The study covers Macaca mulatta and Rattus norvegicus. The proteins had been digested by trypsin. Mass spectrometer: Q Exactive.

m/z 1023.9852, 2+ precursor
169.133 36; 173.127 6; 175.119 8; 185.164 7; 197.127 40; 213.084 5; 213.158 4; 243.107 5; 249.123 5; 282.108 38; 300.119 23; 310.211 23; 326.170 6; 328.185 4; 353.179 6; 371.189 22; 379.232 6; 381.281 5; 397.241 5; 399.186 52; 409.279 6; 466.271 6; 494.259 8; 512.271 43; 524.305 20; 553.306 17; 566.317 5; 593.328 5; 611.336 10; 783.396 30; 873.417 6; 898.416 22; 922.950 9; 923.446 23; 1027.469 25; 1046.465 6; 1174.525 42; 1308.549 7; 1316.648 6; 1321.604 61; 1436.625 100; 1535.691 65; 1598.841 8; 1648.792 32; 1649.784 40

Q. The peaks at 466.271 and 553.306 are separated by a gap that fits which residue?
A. Delta = 87.035; match: serine (S) (residue mass 87.032).

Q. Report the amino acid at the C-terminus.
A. Lysine, written K.

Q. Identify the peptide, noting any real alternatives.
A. DSPVLVDFFEDTESYRK (prob. 99%)

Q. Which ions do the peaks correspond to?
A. 1436.625 = y11, 1535.691 = y12, 1321.604 = y10, 399.186 = b4, 512.271 = b5, 1174.525 = y9, 1649.784 = y13 isotope, 197.127 = int PV, 282.108 = b3-H2O, 169.133 = int PV-CO, 1648.792 = y13, 783.396 = y6, 1027.469 = y8, 310.211 = int PVL, 300.119 = b3, 371.189 = a4, 898.416 = y7, 524.305 = int PVLVD, 553.306 = y4, 611.336 = b6, 922.950 = y15²⁺, 494.259 = b5-H2O, 185.164 = int VL-CO, 409.279 = int PVLV, 873.417 = b8, 466.271 = y3, 593.328 = b6-H2O, 397.241 = int SPVL, 213.158 = int VL, 328.185 = int LVD

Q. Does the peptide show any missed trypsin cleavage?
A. Uncut after R16; total 1.

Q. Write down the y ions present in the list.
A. y3, y4, y6, y7, y8, y9, y10, y11, y12, y13 and y15.

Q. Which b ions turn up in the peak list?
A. b3, b4, b5, b6 and b8.

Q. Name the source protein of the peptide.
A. Histidine-rich glycoprotein (EGK_11809, G7MJ28, Macaca mulatta), residues 140 to 156.